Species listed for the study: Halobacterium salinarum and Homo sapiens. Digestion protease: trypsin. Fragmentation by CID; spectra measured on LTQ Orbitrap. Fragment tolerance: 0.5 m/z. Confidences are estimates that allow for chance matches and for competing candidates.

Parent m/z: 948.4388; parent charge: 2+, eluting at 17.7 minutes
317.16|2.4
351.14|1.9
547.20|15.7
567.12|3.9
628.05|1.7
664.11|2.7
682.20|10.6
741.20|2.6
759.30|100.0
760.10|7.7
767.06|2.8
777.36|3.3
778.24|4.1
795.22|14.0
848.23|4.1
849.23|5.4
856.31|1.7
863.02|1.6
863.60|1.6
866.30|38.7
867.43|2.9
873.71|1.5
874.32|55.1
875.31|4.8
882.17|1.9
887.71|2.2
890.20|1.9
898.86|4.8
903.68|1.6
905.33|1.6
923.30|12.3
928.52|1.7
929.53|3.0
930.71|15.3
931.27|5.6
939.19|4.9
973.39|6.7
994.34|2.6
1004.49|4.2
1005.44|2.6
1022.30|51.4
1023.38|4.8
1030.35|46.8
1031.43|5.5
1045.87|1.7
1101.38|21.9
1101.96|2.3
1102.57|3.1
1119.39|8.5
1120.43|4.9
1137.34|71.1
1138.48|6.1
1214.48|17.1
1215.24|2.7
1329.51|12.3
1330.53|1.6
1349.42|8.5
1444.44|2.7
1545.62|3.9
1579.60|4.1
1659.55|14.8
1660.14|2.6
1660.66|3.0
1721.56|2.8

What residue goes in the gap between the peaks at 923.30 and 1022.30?
The match is valine (V): gap 99.00, residue mass 99.07.

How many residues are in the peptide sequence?
Peptide length = 18 residues.

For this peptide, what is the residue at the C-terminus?
R, that is, arginine.

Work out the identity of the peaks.
y3 = 317.16, b3 = 351.14, y5 = 547.20, b5 = 567.12, b6-H2O = 664.11, b6 = 682.20, y7-H2O = 741.20, y7 = 759.30, y7 iso1 = 760.10, b7-H2O = 777.36, b7-NH3 = 778.24, b7 = 795.22, b8-H2O = 848.23, b8-NH3 = 849.23, y8-H2O = 856.31, b8 = 866.30, b8 iso1 = 867.43, y8 = 874.32, y8 iso1 = 875.31, y17²⁺ = 898.86, b9-H2O = 905.33, b9 = 923.30, y9 = 973.39, a10 = 994.34, b10-H2O = 1004.49, b10 = 1022.30, b10 iso1 = 1023.38, y10 = 1030.35, y10 iso1 = 1031.43, y11 = 1101.38, b11-H2O = 1119.39, b11 = 1137.34, b11 iso1 = 1138.48, y12 = 1214.48, y13 = 1329.51, y13 iso1 = 1330.53, b13 = 1349.42, y14 = 1444.44, y15 = 1545.62, b15 = 1579.60, y16 = 1659.55, b17 = 1721.56

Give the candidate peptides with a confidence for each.
1. VHNTDDLAGVDPDTEAAR (confidence 99%)

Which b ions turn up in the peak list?
b3, b5, b6, b7, b8, b9, b10, b11, b13, b15 and b17.

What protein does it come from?
Large ribosomal subunit protein eL32 (rpl32e, Q9HPB7, Halobacterium salinarum), residues 184 to 201.

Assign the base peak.
That peak, m/z 759.30, is y7: the last 7 residues (PDTEAAR), charge 1+.

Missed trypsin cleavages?
No site was missed.